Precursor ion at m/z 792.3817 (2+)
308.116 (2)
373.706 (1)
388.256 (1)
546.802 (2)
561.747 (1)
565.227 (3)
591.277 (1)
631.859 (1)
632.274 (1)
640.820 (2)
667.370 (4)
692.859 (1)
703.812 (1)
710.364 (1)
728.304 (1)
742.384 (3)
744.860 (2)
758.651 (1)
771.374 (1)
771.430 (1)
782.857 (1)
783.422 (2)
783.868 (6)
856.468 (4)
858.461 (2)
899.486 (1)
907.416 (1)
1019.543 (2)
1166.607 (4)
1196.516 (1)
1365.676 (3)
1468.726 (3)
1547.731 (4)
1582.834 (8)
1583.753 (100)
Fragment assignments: y(3) +QLK = 388.256 | y(7) = 856.468 | y(8) +Y = 1019.543 | y(9) +F = 1166.607 | y(10)^2 +N = 640.820 | y(12) +ST = 1468.726 | b(5) = 565.227 | b(10) = 1196.516 | parent-NH3^2 = 783.868 | parent = 1583.753
Call: DSTNFYLHMSQLK 0.85 / other 0.15
Formula: C70H106N18O22S | Monoisotopic mass: 1582.7450 Da | Explained intensity: 73% | Bonds covered: 6 of 12 | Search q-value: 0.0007

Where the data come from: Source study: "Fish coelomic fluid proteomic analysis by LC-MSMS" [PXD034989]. The digestion used trypsin. Recorded on timsTOF Pro.